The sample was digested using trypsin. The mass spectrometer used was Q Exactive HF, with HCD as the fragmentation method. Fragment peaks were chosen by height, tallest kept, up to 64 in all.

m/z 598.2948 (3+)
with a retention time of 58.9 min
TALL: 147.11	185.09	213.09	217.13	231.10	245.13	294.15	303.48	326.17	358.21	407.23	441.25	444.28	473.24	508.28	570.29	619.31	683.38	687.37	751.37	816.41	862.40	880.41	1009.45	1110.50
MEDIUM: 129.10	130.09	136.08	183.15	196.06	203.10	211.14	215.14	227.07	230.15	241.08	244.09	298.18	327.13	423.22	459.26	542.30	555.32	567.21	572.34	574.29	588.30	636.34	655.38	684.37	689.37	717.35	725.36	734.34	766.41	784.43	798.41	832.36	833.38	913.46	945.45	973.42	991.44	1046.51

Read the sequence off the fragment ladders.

The precursor appears at m/z 598.2948 with charge 3+; its neutral mass is 1791.863 Da.

Reading the y ions from the C-terminus, with water plus a proton (19.018) as the start:
y1 147.11: +128.09 = K
y2 294.15: +147.04 = M(+15.99)
y3 407.23: +113.08 = L/I
y4 508.28: +101.05 = T
y5 636.34: +128.06 = Q
y6 751.37: +115.03 = D
y7 880.41: +129.04 = E
y8 1009.45: +129.04 = E
y9 1110.50: +101.05 = T
MH+ - last y ion: 682.37 = a stretch of undetermined residues

The b ladder begins at 1.007 (a proton) and is read from the N-terminus:
b2 213.09: +212.08 = a gap that may be D + P (this step gives no order)
b3 326.17: +113.08 = L/I
b4 423.22: +97.05 = P
b5 570.29: +147.07 = F
b6 683.38: +113.09 = L/I
b7 784.43: +101.05 = T
b8 913.46: +129.03 = E

That gives <gap 212.08>LPFLTEEDQTLM(ox)K; these steps do not settle the rest. L stands for leucine or isoleucine, which have the same mass.

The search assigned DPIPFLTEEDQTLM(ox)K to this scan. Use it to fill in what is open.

212.08 Da is DP, whose residues add up to 212.080.
Whole peptide: calculated 1791.860 Da, measured 1791.863.

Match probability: 95%
Could also be: PDIPFLTEEDQTLM(ox)K - 5%
Peak annotations for the first candidate: 129.10 is y1-H2O+, 130.09 is y1-NH3+, 147.11 is y1+, 183.15 is int(PI-CO), 185.09 is a2+, 203.10 is int(TE-CO), 211.14 is int(PI), 213.09 is b2+, 215.14 is int(LT), 217.13 is int(PF-CO), 230.15 is y2-CH4SO+, 231.10 is int(TE), 244.09 is int(DQ), 245.13 is int(PF), 294.15 is y2+, 298.18 is a3+, 326.17 is b3+, 358.21 is int(IPF), 407.23 is y3+, 423.22 is b4+, 444.28 is y4-CH4SO+, 508.28 is y4+, 542.30 is a5+, 570.29 is b5+, 572.34 is y5-CH4SO+, 588.30 is int(PFLTE), 619.31 is y5-NH3+, 636.34 is y5+, 655.38 is a6+, 683.38 is b6+, 687.37 is y6-CH4SO+, 717.35 is int(PFLTEE), 725.36 is y12-H2O++, 751.37 is y6+, 766.41 is b7-H2O+, 784.43 is b7+, 816.41 is y7-CH4SO+, 862.40 is y7-H2O+, 880.41 is y7+, 913.46 is b8+, 945.45 is y8-CH4SO+, 991.44 is y8-H2O+, 1009.45 is y8+, 1046.51 is y9-CH4SO+, 1110.50 is y9+